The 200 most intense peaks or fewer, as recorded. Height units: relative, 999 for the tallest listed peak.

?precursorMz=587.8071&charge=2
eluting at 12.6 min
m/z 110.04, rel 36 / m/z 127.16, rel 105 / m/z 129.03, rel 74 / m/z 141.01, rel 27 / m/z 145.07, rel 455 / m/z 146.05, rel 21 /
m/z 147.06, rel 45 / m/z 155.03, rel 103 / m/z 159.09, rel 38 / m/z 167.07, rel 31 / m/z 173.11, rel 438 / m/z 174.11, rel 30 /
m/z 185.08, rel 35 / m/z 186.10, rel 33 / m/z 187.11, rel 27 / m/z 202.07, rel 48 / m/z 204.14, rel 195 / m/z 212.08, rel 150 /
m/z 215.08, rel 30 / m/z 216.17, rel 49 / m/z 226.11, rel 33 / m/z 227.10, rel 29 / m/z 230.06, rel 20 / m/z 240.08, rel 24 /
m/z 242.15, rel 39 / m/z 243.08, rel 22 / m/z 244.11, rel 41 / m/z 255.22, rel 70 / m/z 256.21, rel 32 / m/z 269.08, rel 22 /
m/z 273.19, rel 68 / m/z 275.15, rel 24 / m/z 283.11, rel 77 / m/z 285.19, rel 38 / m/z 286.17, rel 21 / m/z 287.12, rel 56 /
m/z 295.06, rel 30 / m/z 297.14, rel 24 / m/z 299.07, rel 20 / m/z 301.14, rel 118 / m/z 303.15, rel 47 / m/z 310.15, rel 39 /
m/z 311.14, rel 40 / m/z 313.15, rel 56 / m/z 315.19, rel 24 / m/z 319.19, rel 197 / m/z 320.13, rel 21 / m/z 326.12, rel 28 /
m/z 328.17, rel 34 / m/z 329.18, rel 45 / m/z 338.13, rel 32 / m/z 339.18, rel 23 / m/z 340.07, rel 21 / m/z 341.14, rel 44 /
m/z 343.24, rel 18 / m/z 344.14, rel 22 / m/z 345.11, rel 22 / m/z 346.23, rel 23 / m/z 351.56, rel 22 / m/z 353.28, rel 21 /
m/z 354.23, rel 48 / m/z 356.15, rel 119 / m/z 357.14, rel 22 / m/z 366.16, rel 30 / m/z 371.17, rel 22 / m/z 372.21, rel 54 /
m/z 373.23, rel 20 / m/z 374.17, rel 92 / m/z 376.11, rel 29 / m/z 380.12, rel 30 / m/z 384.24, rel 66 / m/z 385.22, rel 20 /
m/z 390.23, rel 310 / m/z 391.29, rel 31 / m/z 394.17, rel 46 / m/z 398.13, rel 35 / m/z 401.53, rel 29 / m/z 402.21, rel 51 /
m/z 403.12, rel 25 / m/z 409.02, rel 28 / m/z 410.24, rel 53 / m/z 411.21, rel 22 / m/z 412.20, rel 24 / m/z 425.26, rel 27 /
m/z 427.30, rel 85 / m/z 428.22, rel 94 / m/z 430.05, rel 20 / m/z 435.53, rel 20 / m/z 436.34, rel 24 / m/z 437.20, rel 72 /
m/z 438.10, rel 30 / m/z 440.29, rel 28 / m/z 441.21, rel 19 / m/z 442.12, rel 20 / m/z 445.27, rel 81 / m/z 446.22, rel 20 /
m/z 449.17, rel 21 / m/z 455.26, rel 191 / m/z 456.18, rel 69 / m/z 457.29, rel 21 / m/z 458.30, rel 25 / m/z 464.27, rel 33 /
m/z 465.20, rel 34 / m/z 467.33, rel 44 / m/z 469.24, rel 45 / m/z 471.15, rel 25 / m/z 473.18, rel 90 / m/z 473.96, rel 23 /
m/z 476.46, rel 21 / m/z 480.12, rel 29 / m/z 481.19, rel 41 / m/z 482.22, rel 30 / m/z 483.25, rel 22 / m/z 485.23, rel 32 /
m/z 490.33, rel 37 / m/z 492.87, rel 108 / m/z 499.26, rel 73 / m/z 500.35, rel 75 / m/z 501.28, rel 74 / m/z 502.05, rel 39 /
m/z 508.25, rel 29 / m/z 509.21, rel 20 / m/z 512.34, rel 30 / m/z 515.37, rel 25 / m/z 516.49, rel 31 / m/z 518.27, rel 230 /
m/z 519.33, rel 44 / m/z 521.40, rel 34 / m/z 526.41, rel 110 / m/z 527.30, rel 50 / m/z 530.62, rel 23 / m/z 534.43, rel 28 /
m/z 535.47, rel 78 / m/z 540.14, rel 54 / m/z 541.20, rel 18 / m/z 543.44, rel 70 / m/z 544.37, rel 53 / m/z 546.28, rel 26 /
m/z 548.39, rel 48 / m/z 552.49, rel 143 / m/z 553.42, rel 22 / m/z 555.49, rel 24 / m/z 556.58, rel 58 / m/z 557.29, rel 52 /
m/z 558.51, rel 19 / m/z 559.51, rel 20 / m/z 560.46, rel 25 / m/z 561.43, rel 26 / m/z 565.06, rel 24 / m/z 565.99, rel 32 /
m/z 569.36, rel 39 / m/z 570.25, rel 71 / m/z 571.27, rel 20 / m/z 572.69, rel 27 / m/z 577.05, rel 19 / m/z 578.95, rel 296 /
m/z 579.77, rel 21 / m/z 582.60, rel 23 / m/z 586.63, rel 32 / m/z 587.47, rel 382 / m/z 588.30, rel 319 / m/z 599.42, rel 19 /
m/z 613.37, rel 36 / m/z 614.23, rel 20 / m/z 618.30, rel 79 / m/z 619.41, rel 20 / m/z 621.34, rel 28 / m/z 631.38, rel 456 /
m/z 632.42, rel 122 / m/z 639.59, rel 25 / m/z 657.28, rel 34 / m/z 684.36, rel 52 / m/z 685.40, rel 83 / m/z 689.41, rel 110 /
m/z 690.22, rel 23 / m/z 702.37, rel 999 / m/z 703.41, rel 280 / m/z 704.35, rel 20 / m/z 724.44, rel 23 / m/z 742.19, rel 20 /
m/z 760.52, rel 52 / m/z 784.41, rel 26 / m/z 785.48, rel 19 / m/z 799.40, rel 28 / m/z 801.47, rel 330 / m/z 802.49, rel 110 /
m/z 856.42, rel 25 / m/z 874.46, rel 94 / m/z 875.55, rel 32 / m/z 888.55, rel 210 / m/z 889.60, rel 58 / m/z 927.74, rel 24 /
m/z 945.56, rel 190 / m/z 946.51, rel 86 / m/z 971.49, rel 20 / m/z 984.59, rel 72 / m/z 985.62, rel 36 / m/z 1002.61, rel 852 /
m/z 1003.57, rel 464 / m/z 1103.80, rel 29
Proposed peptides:
* ATGGSVALQADGK	99%
Modified residues: none | Precursor error: +0.6 ppm | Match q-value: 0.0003 | Measured neutral mass: 1173.600 Da
Ions assigned:
ion	m/z
a2	145.07
y1	147.06
b2-H2O	155.03
b2	173.11
y2	204.14
b3-H2O	212.08
b4	287.12
y3-H2O	301.14
y3	319.19
a5	346.23
b5-H2O	356.15
b5-H2O 13C	357.14
b5	374.17
y4	390.23
y4 13C	391.29
b6-H2O	455.26
b6-H2O 13C	456.18
b6	473.18
y11-H2O^2+	492.87
y5	518.27
y5 13C	519.33
y12^2+	552.49
parent-H2O^2+	578.95
y6-H2O	613.37
y6	631.38
y6 13C	632.42
b8	657.28
y7-H2O	684.36
y7-NH3	685.40
y7	702.37
y7 13C	703.41
y8	801.47
y8 13C	802.49
b10	856.42
y9	888.55
y9 13C	889.60
y10	945.56
y10 13C	946.51
b11	971.49
y11	1002.61
y11 13C	1003.57

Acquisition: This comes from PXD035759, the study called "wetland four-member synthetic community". Conditions of this sample: organism: Ruminiclostridium cellulolyticum + Desulfovibrio vulgaris + Methanospirillum hungatei + Methanosaeta concilii; strain: H10 + Hildenborough + JF-1 + GP6; material: cells (quad-culture cell pellet); medium: modified VM medium with 10 g/L cellulose. enzyme=trypsin. Instrument used: LTQ Orbitrap Elite. Fragmentation used: HCD. Expect fragment mass errors of up to 0.5 m/z.